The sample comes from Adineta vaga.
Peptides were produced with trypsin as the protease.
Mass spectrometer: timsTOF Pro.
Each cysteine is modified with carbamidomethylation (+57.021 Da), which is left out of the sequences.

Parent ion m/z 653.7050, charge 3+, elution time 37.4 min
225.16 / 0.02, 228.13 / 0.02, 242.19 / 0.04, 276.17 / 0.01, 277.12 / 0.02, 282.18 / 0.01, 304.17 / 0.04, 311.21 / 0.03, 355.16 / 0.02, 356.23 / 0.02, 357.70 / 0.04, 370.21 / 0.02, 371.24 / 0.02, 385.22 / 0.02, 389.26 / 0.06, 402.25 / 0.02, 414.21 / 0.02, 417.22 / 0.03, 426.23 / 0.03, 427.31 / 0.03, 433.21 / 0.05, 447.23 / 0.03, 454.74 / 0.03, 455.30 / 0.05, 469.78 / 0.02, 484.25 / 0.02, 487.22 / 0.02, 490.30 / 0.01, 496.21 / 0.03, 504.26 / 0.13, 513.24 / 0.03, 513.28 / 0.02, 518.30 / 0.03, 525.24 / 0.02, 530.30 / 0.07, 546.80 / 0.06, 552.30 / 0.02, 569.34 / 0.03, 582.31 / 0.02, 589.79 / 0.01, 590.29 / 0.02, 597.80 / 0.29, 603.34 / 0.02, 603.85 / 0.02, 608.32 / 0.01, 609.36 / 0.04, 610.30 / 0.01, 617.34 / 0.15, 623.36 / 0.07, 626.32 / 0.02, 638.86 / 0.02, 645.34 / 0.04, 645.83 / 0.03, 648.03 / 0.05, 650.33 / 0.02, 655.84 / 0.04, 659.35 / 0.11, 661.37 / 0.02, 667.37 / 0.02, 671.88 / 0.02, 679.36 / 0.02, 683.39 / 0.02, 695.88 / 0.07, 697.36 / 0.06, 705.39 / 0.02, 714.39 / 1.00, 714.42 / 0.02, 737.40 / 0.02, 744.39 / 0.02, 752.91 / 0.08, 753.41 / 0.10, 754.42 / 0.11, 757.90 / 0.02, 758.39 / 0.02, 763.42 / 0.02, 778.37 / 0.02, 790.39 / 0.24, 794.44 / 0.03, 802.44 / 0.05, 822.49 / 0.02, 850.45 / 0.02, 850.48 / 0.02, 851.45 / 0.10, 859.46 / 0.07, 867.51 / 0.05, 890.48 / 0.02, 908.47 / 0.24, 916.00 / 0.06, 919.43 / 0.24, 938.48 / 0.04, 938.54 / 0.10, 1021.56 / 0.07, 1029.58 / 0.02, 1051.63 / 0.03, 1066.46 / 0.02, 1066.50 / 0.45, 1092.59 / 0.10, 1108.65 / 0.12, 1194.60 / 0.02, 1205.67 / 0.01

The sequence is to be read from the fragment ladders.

The neutral mass is 1958.093 Da for the 3+ precursor at m/z 653.7050.

The y ladder begins at 19.018 (water plus a proton) and is read from the C-terminus:
y 447.23: +428.21 = an open gap
y 504.26: +57.03 = G
y 617.34: +113.08 = L/I
y 714.39: +97.05 = P
y 851.45: +137.06 = H
y 908.47: +57.02 = G
y 1021.56: +113.09 = L/I
y 1092.59: +71.03 = A
y 1205.67: +113.08 = L/I
MH+ - last y ion: 753.43 = an open gap

The b series goes from the N-terminus, and its starting value is a proton (1.007):
b2 242.19: +241.18 = tentatively K + L/I, order unknown
b3 356.23: +114.04 = N
b4 455.30: +99.07 = V
b5 569.34: +114.04 = N
b 683.39: +114.05 = maybe N, or G + G
b 754.42: +71.03 = A
b 867.51: +113.09 = L/I
b 938.54: +71.03 = A
b 1051.63: +113.09 = L/I
b 1108.65: +57.02 = G

Partial sequence: [241.18]NVN[114.05]ALALGHPLG[428.21]. L stands for leucine or isoleucine, which have the same mass.

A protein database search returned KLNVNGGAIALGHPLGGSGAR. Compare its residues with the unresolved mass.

241.18 = KL (calculated 241.179)
114.05 = GG (calculated 114.043)
428.21 = GSGAR (calculated 428.213)
Its calculated mass is 1958.081 Da, and the precursor gives 1958.093.

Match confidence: 0.99
Peaks accounted for: y8 at 714.39 | y10 at 908.47 | y7 at 617.34 | y6 at 504.26 | b12 at 1108.65 | b8 at 754.42 | y9 at 851.45 | y12 at 1092.59 | y17++ isotope at 753.41 | b10 at 938.54 | y17++ at 752.91 | b13++ at 623.36 | y11 at 1021.56 | y19++ at 859.46 | y16++ at 695.88 | y12++ at 546.80 | y20++ at 916.00 | y8-NH3 at 697.36 | b9 at 867.51 | b4 at 455.30 | y18++ at 802.44 | p-NH3+++ at 648.03 | b2 at 242.19 | y8++ at 357.70 | y5 at 447.23 | b5 at 569.34 | b11 at 1051.63 | y10++ at 454.74 | y9-H2O++ at 417.22 | a4 at 427.31 | y9++ at 426.23 | y13++ isotope at 603.85 | b10++ at 469.78 | y13++ at 603.34 | b3 at 356.23 | y6-NH3 at 487.22 | b9-NH3 at 850.48 | y17-NH3++ at 744.39 | y14++ at 638.86 | y15++ at 667.37 | b2-NH3 at 225.16 | int. LN at 228.13 | b14++ at 671.88 | b8-NH3 at 737.40 | y19-H2O++ at 850.45 | b7 at 683.39 | y13 at 1205.67 | b5-H2O++ at 276.17